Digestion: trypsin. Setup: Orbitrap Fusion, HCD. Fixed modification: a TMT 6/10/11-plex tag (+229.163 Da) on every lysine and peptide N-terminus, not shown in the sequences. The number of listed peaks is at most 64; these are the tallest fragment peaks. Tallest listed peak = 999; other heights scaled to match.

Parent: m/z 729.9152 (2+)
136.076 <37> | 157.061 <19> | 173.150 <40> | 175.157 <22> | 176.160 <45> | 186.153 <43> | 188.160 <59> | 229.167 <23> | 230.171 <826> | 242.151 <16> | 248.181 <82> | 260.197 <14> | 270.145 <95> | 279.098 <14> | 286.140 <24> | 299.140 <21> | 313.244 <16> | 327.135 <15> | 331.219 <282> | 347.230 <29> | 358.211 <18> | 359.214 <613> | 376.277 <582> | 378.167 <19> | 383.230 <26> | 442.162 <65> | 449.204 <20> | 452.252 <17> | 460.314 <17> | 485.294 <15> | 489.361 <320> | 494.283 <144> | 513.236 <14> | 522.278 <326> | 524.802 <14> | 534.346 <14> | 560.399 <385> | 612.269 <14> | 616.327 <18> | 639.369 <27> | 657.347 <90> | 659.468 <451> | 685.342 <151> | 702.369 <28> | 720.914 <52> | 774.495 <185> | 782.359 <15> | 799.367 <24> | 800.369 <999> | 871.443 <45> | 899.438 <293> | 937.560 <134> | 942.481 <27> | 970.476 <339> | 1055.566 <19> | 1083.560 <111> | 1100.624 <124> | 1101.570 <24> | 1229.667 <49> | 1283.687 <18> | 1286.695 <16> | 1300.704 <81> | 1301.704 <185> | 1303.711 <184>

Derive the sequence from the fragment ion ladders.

From precursor m/z 729.9152 and charge 2+, the neutral mass comes to 1457.816 Da.

y fragments, read from the C-terminus, starting with one water and one proton (19.018):
y1 376.277: +357.259 = K(+229.16)
y2 489.361: +113.084 = L/I
y3 560.399: +71.038 = A
y4 659.468: +99.069 = V
y5 774.495: +115.027 = D
y6 937.560: +163.065 = Y
y7 1100.624: +163.064 = Y
What remains between the final y ion and the whole peptide (MH+)? 358.20 = E with the terminal +229.16

Series: b; read from: N-terminus; start: a proton (1.007):
b1 359.214: +358.207 = E with the terminal +229.16
b2 522.278: +163.064 = Y
b3 685.342: +163.064 = Y
b4 800.369: +115.027 = D
b5 899.438: +99.069 = V
b6 970.476: +71.038 = A
b7 1083.560: +113.084 = L/I
How far from the last b ion to MH+ minus water? 357.25 = K(+229.16)

The sequence assigned to this spectrum is EYYDVALK, and its computed mass is 1457.817 Da. The masses do not tell L from I, so that choice is not read from the ladders.

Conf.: 0.99
Interpreted peaks:
- 376.277: y1
- 489.361: y2
- 560.399: y3
- 659.468: y4
- 774.495: y5
- 937.560: y6
- 1100.624: y7
- 359.214: b1
- 522.278: b2
- 685.342: b3
- 800.369: b4
- 899.438: b5
- 970.476: b6
- 1083.560: b7
- 782.359: b4-H2O
- 331.219: a1
- 494.283: a2
- 657.347: a3
- 871.443: a5
- 942.481: a6
- 1055.566: a7
- 720.914: prec-H2O(2+)
- 279.098: internal YD
- 286.140: internal DVA
- 299.140: internal YY-CO
- 327.135: internal YY
- 378.167: internal YDV
- 442.162: internal YYD
- 449.204: internal YDVA
- 136.076: Y immonium
- 230.171: intact tag